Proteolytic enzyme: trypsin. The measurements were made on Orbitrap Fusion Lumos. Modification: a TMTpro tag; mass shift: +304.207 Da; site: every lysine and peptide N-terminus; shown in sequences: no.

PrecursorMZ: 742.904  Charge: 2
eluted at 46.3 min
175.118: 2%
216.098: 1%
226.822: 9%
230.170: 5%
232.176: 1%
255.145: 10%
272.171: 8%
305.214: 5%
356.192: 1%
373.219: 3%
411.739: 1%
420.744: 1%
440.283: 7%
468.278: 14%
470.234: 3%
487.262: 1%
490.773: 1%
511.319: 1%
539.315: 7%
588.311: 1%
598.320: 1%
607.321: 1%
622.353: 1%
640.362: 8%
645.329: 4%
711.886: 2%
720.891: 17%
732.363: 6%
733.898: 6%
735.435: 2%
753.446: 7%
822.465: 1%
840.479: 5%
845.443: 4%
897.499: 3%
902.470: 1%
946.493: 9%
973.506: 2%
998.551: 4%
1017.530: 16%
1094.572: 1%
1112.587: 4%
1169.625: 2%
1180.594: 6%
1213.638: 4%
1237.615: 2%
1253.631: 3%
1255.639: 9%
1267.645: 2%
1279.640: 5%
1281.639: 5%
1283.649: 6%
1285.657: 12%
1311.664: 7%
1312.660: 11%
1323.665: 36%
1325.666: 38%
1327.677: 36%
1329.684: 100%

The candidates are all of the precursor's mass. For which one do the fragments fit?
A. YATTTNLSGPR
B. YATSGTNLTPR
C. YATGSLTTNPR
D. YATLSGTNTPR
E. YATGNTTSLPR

The answer is D, YATLSGTNTPR. Matching b and y ions: 9 for A, 11 for B, 13 for C, 19 for D and 9 for E.

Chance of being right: 0.99
Peak annotations: 175.118: y1, 272.171: y2, 373.219: y3, 487.262: y4, 588.311: y5, 645.329: y6, 732.363: y7, 845.443: y8, 946.493: y9, 1017.530: y10, 468.278: b1, 539.315: b2, 640.362: b3, 753.446: b4, 840.479: b5, 897.499: b6, 998.551: b7, 1112.587: b8, 1213.638: b9, 255.145: y2-NH3, 356.192: y3-NH3, 470.234: y4-NH3, 622.353: b3-H2O, 735.435: b4-H2O, 822.465: b5-H2O, 1094.572: b8-H2O, 440.283: a1, 511.319: a2, 733.898: p-H2O 2+, 305.214: tag ion